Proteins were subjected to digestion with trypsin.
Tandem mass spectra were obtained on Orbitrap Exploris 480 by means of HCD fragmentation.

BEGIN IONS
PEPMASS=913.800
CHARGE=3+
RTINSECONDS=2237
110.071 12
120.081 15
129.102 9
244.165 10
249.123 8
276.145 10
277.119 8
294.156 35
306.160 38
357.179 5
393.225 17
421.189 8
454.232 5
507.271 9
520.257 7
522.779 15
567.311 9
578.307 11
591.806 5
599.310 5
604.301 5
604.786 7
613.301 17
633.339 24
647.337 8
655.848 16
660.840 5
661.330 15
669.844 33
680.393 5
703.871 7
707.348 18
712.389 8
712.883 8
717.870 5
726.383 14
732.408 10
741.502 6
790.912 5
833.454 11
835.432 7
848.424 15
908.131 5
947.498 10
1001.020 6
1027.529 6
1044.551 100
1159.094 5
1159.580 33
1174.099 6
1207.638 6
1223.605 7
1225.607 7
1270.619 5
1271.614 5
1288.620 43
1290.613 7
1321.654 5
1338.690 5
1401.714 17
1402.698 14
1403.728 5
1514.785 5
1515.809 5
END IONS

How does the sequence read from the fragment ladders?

For precursor m/z 913.800 and charge 3+: neutral mass 2738.378 Da.

Beginning at water plus a proton (19.018), read the y ions from the C-terminus:
y2 306.160: +287.142 = possibly M + R, or T + W (order not shown)
y3 421.189: +115.029 = D
y4 520.257: +99.068 = V
y5 633.339: +113.082 = L/I
y6 732.408: +99.069 = V
y7 833.454: +101.046 = T
y8 947.498: +114.044 = N
y9 1044.551: +97.053 = P
y10 1159.580: +115.029 = D
y11 1288.620: +129.040 = E
y12 1401.714: +113.094 = L/I
y13 1514.785: +113.071 = L/I
Gap from the last y ion to MH+: 1224.60 = an open gap

b ladder, read from the N-terminal end, beginning with a proton (1.007):
b? 294.156: +293.149 = possibly H + R (order not shown)
b? 393.225: +99.069 = V
b? 507.271: +114.046 = N
b? 578.307: +71.036 = A
b? 707.348: +129.041 = E
b? 835.432: +128.084 = K

Between the cleavages of b 835.432 and y 1514.785, by the precursor mass: 390.18 = an open gap

From these steps alone: (293.149 Da)VNAEK(390.18 Da)LLEDPNTVLVD(287.142 Da). I and L are not distinguished.

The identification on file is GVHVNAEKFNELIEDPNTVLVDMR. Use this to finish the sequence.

Gap 293.149 -> GVH (293.149)
Gap 390.18 -> FNE (390.154)
Gap 287.142 -> MR (287.142)
The peptide's calculated mass is 2738.370 Da.

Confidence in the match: 99%
Identified fragments:
y2: 306.16
y3: 421.19
y4: 520.26
y5: 633.34
y6: 732.41
y7: 833.45
y8: 947.50
y9: 1044.55
y9^2: 522.78
y10: 1159.58
y11: 1288.62
y12: 1401.71
y13: 1514.79
y20^2: 1174.10
y21^2: 1223.61
b3: 294.16
b4: 393.23
b5: 507.27
b6: 578.31
b7: 707.35
b8: 835.43
b11: 1225.61
b11^2: 613.30
b12: 1338.69
b12^2: 669.84
b13^2: 726.38
b14^2: 790.91
b15^2: 848.42
y9-NH3: 1027.53
y11-H2O: 1270.62
b3-H2O: 276.15
b11-H2O^2: 604.30
b11-NH3^2: 604.79
b12-NH3: 1321.65
b12-H2O^2: 660.84
b12-NH3^2: 661.33
b13-NH3^2: 717.87
a2: 129.10
parent-NH3^3: 908.13
int(NEL): 357.18
imm H: 110.07
imm F: 120.08
y11-H2O isotope: 1271.61